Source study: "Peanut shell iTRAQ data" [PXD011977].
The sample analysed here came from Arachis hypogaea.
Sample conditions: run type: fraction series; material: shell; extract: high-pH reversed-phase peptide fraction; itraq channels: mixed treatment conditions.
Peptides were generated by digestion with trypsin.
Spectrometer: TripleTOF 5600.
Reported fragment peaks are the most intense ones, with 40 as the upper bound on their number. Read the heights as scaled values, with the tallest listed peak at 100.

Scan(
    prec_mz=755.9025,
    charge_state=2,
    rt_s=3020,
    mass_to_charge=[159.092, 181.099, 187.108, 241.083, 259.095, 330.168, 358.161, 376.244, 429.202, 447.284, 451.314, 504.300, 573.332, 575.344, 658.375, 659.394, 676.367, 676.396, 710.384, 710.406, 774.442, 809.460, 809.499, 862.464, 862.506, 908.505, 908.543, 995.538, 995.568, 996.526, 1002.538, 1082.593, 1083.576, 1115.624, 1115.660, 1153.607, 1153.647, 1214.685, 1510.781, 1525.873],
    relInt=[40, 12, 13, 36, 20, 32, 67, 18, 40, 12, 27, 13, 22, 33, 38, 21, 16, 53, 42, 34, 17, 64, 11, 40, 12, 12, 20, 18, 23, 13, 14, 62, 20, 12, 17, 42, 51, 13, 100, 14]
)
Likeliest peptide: [Acetyl]-TDVASSVVHEVLGR
ID confidence: 0.99
Chemical formula: C64H107N19O23 | Monoisotopic mass: 1509.7787 Da | Mass error: +7.8 ppm | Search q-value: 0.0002 | Neutral mass: 1509.790 Da | Stretches of unproven order: T1-D2, E10-R14
Fragment assignments: 187.11: int SV | 241.08: b2-H2O | 259.10: b2 | 330.17: a3 | 358.16: b3 | 429.20: b4 | 573.33: y5 | 710.38: y6 | 809.46: y7 | 908.54: y8 | 995.57: y9 | 1082.59: y10 | 1153.65: y11 | 1510.78: prec